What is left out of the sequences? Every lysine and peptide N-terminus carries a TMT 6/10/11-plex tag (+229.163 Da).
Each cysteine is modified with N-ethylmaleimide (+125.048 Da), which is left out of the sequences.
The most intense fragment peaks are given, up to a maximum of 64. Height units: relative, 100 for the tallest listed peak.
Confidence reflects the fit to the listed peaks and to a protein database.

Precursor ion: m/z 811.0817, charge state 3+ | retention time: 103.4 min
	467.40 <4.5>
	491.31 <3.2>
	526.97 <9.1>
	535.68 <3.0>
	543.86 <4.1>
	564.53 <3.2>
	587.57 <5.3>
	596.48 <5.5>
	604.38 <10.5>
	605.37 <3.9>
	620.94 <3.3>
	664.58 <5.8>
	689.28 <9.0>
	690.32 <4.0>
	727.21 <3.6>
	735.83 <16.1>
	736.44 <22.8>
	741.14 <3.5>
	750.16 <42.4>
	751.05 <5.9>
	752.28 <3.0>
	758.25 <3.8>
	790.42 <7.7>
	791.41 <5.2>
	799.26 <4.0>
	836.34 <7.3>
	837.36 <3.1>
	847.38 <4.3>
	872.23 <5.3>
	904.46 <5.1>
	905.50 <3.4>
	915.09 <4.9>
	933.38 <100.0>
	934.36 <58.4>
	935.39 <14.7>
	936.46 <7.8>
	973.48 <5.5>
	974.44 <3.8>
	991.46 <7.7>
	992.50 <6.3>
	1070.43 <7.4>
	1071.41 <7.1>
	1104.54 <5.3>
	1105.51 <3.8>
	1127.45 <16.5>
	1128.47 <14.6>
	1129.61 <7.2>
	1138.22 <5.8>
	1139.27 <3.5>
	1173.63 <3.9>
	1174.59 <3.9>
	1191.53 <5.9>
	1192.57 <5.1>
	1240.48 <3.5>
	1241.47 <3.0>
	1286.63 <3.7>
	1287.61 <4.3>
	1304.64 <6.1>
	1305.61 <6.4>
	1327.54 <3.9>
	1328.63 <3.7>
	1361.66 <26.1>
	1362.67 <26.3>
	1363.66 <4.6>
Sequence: FNIWGGSLSLGHPFGATGCR (prob. 99%)
PTMs: only the fixed ones; Chemical formula: C108[13C]4H164N29[15N]O29S; Theoretical neutral mass: 2430.2106 Da; Intensity explained: 68%; Bonds covered: 13 of 19; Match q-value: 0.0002; Protein's organism: Mus musculus; Precursor neutral mass: 2430.223 Da; Residues the ladder does not order: F1-N2, G15-R20
Annotated peaks: 491.31 [b2+], 604.38 [b3+], 605.37 [b3+ 13C], 620.94 [y11++], 689.28 [y6+], 690.32 [y6+ 13C], 750.16 [b12++], 790.42 [b4+], 836.34 [y7+], 837.36 [y7+ 13C], 847.38 [b5+], 904.46 [b6+], 905.50 [b6+ 13C], 933.38 [y8+], 934.36 [y8+ 13C], 973.48 [b7-H2O+], 991.46 [b7+], 1070.43 [y9+], 1104.54 [b8+], 1105.51 [b8+ 13C], 1127.45 [y10+], 1128.47 [y10+ 13C], 1174.59 [b9-NH3+], 1191.53 [b9+], 1192.57 [b9+ 13C], 1240.48 [y11+], 1241.47 [y11+ 13C], 1286.63 [b10-H2O+], 1304.64 [b10+], 1327.54 [y12+], 1328.63 [y12+ 13C], 1361.66 [b11+], 1362.67 [b11+ 13C]

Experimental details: The material is from Mus musculus. The digestion used trypsin. Instrument = LTQ Orbitrap Velos; fragmentation = CID. Low-resolution MS/MS; allow 0.5 m/z on fragment masses.